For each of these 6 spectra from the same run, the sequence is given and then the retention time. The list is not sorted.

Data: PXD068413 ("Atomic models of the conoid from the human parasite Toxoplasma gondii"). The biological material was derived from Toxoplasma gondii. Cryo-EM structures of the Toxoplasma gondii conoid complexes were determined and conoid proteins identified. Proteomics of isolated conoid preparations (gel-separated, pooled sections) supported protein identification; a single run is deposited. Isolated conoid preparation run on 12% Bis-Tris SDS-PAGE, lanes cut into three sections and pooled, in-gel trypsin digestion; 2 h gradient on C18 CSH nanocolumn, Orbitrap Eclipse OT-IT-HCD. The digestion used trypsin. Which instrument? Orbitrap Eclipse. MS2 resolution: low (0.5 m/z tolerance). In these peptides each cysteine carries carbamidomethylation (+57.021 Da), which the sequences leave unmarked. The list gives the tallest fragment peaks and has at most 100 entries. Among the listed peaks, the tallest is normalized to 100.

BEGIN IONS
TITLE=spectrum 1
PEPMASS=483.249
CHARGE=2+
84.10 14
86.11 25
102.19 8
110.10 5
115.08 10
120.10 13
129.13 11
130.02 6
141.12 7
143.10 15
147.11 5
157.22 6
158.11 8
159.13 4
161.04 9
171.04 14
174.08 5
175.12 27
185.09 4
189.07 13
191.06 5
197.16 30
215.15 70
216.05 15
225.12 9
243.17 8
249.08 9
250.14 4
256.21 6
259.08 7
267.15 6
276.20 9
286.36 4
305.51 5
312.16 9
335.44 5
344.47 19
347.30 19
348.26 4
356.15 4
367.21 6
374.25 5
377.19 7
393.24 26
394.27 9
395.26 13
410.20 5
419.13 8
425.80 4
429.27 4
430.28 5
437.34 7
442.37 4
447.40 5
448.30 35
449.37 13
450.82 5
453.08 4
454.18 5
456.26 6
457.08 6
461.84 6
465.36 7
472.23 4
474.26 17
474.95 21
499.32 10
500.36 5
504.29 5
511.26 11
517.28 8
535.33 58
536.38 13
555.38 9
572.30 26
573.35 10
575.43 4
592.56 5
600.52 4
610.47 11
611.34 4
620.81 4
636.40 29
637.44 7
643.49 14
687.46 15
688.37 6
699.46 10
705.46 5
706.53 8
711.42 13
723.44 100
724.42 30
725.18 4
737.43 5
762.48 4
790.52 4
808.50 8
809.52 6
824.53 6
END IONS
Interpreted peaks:
175.12 → y_1
276.20 → y_2
347.30 → y_3
448.30 → y_4
535.33 → y_5
636.40 → y_6
723.44 → y_7
243.17 → b_2
158.11 → y_1-NH3
430.28 → y_4-H2O
517.28 → y_5-H2O
705.46 → y_7-H2O
312.16 → b_3-H2O
102.19 → a_1
215.15 → a_2
474.26 → p-H2O++
86.11 → imm L/I
449.37 → y_4 isotope
536.38 → y_5 isotope
637.44 → y_6 isotope
724.42 → y_7 isotope
Plausible peptides:
1) ELSTSTATR [almost certain, 99%]
Elution time: 13.5 minutes

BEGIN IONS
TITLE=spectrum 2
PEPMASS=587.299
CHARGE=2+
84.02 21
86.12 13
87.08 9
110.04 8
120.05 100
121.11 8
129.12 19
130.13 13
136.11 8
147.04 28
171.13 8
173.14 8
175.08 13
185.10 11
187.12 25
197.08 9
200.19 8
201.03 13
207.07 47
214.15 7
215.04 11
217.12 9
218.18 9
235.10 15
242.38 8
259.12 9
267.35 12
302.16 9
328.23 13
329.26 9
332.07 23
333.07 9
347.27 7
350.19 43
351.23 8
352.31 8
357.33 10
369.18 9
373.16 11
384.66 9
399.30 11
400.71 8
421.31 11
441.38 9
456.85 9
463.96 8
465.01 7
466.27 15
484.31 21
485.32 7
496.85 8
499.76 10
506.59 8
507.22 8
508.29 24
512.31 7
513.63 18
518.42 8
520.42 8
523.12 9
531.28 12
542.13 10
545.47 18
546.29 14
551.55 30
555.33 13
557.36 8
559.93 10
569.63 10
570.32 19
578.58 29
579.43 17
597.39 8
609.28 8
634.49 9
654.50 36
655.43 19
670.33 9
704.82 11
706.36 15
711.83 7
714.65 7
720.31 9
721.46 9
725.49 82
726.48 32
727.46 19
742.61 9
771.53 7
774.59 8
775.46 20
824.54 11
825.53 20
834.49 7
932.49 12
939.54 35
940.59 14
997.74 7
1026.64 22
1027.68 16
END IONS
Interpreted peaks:
147.04 → y_1
218.18 → y_2
347.27 → y_3
484.31 → y_4
597.39 → y_5
654.50 → y_6
725.49 → y_7
824.54 → y_8
939.54 → y_9
1026.64 → y_10
235.10 → b_2
350.19 → b_3
520.42 → b_5
129.12 → y_1-H2O
200.19 → y_2-H2O
466.27 → y_4-H2O
217.12 → b_2-H2O
207.07 → a_2
421.31 → a_4
578.58 → p-H2O++
86.12 → imm L/I
110.04 → imm H
351.23 → b_3 isotope
485.32 → y_4 isotope
655.43 → y_6 isotope
726.48 → y_7 isotope
940.59 → y_9 isotope
1027.68 → y_10 isotope
Plausible peptides:
1) FSDVAGLHEAK [almost certain, 99%]
Elution time: 21.9 minutes

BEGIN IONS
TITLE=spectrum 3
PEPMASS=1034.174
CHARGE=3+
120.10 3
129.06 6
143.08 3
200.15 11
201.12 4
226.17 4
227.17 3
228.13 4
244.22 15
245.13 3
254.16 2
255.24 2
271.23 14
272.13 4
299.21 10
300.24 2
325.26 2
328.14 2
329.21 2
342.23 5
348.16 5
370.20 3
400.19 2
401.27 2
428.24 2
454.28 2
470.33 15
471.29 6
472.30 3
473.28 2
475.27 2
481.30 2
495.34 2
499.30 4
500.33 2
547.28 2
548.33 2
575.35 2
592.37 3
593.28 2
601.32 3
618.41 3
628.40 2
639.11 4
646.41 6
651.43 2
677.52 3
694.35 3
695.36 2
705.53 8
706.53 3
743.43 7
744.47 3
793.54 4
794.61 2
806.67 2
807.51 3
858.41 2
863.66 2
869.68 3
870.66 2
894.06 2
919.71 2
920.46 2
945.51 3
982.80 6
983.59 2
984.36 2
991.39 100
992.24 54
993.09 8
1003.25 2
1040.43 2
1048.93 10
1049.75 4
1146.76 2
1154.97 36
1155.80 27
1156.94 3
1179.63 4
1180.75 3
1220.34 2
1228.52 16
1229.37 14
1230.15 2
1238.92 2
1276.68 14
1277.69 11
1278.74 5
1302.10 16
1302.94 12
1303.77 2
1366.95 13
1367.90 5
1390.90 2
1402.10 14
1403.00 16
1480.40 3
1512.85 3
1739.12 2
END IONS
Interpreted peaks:
244.22 → y_2
470.33 → y_4
743.43 → y_6
858.41 → y_7
945.51 → y_8
1276.68 → y_11
894.06 → y_15++
991.39 → y_17++
1048.93 → y_18++
1154.97 → y_20++
1228.52 → y_21++
1302.10 → y_22++
1402.10 → y_24++
143.08 → b_2
200.15 → b_3
299.21 → b_4
370.20 → b_5
499.30 → b_6
646.41 → b_7
793.54 → b_8
226.17 → y_2-H2O
481.30 → b_6-H2O
271.23 → a_4
342.23 → a_5
618.41 → a_7
120.10 → imm F
744.47 → y_6 isotope
794.61 → b_8 isotope
1277.69 → y_11 isotope
Plausible peptides:
1) AAGVAEFFPDDPPRQLLPFSSDCLPEPK [almost certain, 99%]
Elution time: 96.9 minutes

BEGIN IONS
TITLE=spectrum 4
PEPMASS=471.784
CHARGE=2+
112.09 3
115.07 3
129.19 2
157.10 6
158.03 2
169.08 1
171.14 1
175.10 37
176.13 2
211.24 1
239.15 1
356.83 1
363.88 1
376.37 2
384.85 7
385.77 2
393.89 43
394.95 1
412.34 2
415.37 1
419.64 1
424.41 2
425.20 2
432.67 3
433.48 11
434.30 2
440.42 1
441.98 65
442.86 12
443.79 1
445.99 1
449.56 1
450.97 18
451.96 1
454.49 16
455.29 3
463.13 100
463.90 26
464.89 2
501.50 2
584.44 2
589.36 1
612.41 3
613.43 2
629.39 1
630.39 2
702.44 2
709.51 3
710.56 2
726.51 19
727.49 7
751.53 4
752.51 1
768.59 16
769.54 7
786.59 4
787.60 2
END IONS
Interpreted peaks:
175.10 → y_1
501.50 → y_4
630.39 → y_5
786.59 → y_7
393.89 → y_7++
768.59 → b_7
157.10 → y_1-H2O
751.53 → b_7-NH3
463.13 → p-H2O++
752.51 → b_7-NH3 isotope
787.60 → y_7 isotope
Plausible peptides:
1) RVGEGLRR [highly likely, 95%]
Elution time: 12.1 minutes

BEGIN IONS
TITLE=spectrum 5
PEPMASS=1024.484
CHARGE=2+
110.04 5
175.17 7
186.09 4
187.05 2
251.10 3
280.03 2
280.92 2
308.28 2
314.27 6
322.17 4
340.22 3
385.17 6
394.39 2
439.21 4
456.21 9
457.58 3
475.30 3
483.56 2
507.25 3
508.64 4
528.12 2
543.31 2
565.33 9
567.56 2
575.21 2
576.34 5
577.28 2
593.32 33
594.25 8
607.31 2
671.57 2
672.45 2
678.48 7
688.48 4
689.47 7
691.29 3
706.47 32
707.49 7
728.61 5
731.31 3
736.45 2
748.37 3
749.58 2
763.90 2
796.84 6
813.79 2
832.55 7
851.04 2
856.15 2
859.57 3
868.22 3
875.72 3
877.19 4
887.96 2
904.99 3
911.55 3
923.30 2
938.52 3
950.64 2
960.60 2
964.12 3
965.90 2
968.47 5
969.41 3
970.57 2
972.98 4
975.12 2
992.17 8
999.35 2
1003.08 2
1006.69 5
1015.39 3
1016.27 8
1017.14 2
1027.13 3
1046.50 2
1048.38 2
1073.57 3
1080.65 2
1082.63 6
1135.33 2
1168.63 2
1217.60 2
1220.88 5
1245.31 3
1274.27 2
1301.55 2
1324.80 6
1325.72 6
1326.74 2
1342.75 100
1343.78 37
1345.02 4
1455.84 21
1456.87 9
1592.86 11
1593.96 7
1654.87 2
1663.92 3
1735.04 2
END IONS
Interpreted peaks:
175.17 → y_1
691.29 → y_7
748.37 → y_8
911.55 → y_9
968.47 → y_10
1082.63 → y_11
1342.75 → y_13
1455.84 → y_14
1592.86 → y_15
1663.92 → y_16
832.55 → y_16++
1735.04 → y_17
186.09 → b_2
314.27 → b_3
385.17 → b_4
456.21 → b_5
593.32 → b_6
706.47 → b_7
1080.65 → b_10
439.21 → b_5-NH3
576.34 → b_6-NH3
688.48 → b_7-H2O
689.47 → b_7-NH3
1654.87 → b_17-NH3
565.33 → a_6
678.48 → a_7
938.52 → a_9
594.25 → b_6 isotope
707.49 → b_7 isotope
969.41 → y_10 isotope
1343.78 → y_13 isotope
1456.87 → y_14 isotope
1593.96 → y_15 isotope
Plausible peptides:
1) NAQAAHLPYNGYGGGSLSDR [almost certain, 99%]
Elution time: 41.2 minutes

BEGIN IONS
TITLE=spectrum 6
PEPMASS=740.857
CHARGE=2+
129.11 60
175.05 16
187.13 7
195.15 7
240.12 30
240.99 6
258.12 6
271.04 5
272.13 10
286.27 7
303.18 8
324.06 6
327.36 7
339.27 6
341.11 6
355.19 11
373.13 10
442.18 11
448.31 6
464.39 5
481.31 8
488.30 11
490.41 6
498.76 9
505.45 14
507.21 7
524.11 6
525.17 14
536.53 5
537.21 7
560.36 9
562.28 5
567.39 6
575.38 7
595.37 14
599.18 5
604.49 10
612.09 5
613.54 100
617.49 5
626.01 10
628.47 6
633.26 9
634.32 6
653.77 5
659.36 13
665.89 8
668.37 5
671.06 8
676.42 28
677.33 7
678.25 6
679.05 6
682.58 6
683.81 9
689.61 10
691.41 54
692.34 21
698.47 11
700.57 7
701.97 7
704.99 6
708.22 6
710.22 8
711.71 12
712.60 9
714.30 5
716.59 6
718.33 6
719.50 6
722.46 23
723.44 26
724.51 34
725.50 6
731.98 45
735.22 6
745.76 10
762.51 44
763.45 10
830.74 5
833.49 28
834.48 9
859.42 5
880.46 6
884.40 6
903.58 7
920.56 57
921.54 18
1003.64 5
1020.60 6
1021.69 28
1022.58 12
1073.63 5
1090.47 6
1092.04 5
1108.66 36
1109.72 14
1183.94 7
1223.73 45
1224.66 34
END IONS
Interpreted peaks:
448.31 → y_3
505.45 → y_4
604.49 → y_5
691.41 → y_6
762.51 → y_7
833.49 → y_8
920.56 → y_9
1021.69 → y_10
1108.66 → y_11
1223.73 → y_12
676.42 → y_13++
373.13 → b_3
488.30 → y_4-NH3
903.58 → y_9-NH3
1003.64 → y_10-H2O
355.19 → b_3-H2O
859.42 → b_9-H2O
731.98 → p-H2O++
692.34 → y_6 isotope
763.45 → y_7 isotope
834.48 → y_8 isotope
921.54 → y_9 isotope
1022.58 → y_10 isotope
1109.72 → y_11 isotope
1224.66 → y_12 isotope
Plausible peptides:
1) EKDSTSAASVGCLR [almost certain, 99%]
Elution time: 18.4 minutes